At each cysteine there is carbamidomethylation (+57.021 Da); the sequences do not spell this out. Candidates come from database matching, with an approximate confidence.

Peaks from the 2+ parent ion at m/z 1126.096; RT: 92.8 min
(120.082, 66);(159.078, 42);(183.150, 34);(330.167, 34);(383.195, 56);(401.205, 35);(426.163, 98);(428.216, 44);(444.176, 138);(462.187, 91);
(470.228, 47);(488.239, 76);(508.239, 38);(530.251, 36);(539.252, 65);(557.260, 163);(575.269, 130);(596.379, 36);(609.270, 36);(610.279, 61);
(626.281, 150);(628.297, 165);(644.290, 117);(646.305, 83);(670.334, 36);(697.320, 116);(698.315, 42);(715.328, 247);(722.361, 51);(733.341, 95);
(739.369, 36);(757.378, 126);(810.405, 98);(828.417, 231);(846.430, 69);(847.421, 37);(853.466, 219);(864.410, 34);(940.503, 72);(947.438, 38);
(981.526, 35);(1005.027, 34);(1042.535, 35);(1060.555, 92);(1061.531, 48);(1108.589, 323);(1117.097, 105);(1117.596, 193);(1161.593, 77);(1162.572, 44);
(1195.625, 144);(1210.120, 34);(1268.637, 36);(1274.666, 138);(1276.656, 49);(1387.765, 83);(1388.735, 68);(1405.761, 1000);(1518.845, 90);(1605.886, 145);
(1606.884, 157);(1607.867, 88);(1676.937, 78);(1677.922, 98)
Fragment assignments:
ion	m/z
y_5	596.38
y_7 +PC	853.47
y_8 +S	940.50
y_10 +PA	1108.59
y_11 +S	1195.63
y_13 +PL	1405.76
y_14 +L	1518.85
y_15 +S	1605.89
y_16 +A	1676.94
b_2 +SA	159.08
b_5 +SSE	462.19
b_6 +L	575.27
b_7 +A	646.31
b_8 +S	733.34
b_9 +L	846.43
b_21^2	1060.56
y_13-18	1387.77
b_5-18	444.18
b_6-18	557.26
b_7-18	628.30
b_8-18	715.33
b_9-18	828.42
precursor-18^2	1117.10
precursor-17^2	1117.60
internal-SEL	330.17
internal-SELA	401.21
internal-PCHL	508.24
y_15 iso1	1606.88
Call: SASSELASLPLSPASPCHLTLL
Confidence: very high
Also possible: none close
Mods: only the fixed ones
Molecular formula: C98H163N25O33S
Calculated mass: 2250.1566 Da
Matched intensity: 65%
Backbone bonds with an ion: 12 of 21
Source protein: E3 ubiquitin-protein ligase RNF213 (RNF213, Q63HN8)
Position in protein: 102-123
Species: Homo sapiens
Residues the ladder does not order: S1-A2, S3-E5, P10-L11, P13-A14, P16-C17, H18-L21

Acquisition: Species: Homo sapiens. The sample: extract: whole proteome; method: triplex SILAC (light/medium/heavy), basic reversed-phase fractionation, Q Exactive; silac mix: light DMSO, medium lenalidomide 1 uM, heavy lenalidomide 10 uM; fraction: 18. Peptide fragmentation: HCD.